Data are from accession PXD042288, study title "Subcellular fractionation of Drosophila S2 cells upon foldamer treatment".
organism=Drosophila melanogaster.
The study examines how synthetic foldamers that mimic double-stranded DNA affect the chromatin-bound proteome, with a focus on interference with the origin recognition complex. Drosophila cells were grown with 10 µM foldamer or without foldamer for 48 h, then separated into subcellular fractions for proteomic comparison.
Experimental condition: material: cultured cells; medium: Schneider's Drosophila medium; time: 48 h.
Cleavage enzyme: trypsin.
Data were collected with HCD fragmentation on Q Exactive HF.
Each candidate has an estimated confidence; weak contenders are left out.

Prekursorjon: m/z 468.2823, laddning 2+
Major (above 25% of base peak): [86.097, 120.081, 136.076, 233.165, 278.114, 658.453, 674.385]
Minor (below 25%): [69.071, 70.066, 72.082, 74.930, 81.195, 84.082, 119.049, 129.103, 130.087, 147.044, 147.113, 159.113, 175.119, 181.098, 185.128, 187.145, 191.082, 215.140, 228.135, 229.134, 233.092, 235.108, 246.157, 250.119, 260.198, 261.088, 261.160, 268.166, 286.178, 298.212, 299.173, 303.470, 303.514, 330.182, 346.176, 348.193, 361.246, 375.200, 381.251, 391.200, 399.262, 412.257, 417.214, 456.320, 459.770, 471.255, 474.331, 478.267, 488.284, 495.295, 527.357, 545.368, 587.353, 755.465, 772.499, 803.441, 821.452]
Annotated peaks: 147.113 -> y1 +K | 260.198 -> y2 +I | 361.246 -> y3 +T | 474.331 -> y4 +L | 545.368 -> y5 +A | 658.453 -> y6 +L | 772.499 -> y7 +N | 278.114 -> b2 +YN | 391.200 -> b3 +L | 129.103 -> y1-H2O | 130.087 -> y1-NH3 | 456.320 -> y4-H2O | 527.357 -> y5-H2O | 755.465 -> y7-NH3 | 261.088 -> b2-NH3 | 250.119 -> a2 | 459.770 -> prec-NH3++ | 185.128 -> int(LA) | 187.145 -> int(LT-CO) | 215.140 -> int(LT) | 228.135 -> int(NL) | 268.166 -> int(ALT-H2O) | 286.178 -> int(ALT) | 298.212 -> int(LAL) | 299.173 -> int(NLA) | 399.262 -> int(LALT) | 412.257 -> int(NLAL) | 84.082 -> K-NH3 immonium | 86.097 -> L/I immonium | 136.076 -> Y immonium
First choice: YNLALTIK - 99%
Modifications: none
Elemental formula: C44H74N10O12
Monoisotopic mass: 934.5488 Da
Error: +1.4 ppm
Explained intensity: 54%
Cleavages seen: 7 of 7
Protein: Probable galactose-1-phosphate uridylyltransferase (Galt, Q9VMA2)
Neutral mass: 934.550 Da